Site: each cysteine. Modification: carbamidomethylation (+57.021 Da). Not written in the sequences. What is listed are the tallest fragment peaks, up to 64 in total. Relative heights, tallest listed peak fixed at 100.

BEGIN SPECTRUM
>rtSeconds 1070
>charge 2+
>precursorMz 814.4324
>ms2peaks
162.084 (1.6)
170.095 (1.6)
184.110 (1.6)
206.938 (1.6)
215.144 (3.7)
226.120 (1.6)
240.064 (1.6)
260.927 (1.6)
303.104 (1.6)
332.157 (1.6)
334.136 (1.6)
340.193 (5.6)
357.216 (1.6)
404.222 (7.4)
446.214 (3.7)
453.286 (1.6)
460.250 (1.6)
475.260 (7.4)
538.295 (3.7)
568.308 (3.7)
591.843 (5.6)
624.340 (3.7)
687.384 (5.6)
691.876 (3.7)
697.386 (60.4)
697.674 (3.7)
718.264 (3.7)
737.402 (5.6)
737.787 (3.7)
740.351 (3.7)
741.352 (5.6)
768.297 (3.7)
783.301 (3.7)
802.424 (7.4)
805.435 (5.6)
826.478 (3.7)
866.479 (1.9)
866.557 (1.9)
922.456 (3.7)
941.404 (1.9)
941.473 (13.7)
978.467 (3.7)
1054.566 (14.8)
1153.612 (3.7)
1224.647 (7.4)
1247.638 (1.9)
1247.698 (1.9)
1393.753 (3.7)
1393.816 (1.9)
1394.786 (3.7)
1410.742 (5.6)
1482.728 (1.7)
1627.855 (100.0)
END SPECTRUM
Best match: SFPNKIDHTIAWAK
Confidence: secure
Modified residues: none
Molecular formula: C76H114N20O20
Bond coverage: 9 of 13
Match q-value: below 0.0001
Measured neutral mass: 1626.850 Da
Residues the ladder does not order: S1-F2, H8-I10, A13-K14
Fragment annotation: 332.157 b3, 357.216 KID internal, 404.222 y3, 453.286 PNKI internal, 475.260 y4, 568.308 b10-H2O++, 591.843 y10++, 687.384 b6, 697.386 y12++, 802.424 b7, 805.435 prec-H2O++, 922.456 b8-NH3, 941.473 y8, 1054.566 y9, 1153.612 b10, 1224.647 b11, 1393.753 y12, 1410.742 b12, 1627.855 prec

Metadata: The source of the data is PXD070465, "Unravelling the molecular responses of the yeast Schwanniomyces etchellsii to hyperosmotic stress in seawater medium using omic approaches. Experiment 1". Sample conditions: organism: Schwanniomyces etchellsii; strain: CECT 11406; material: yeast cells. Proteins were subjected to digestion with trypsin. Measurements were performed with TripleTOF 6600+ as the instrument.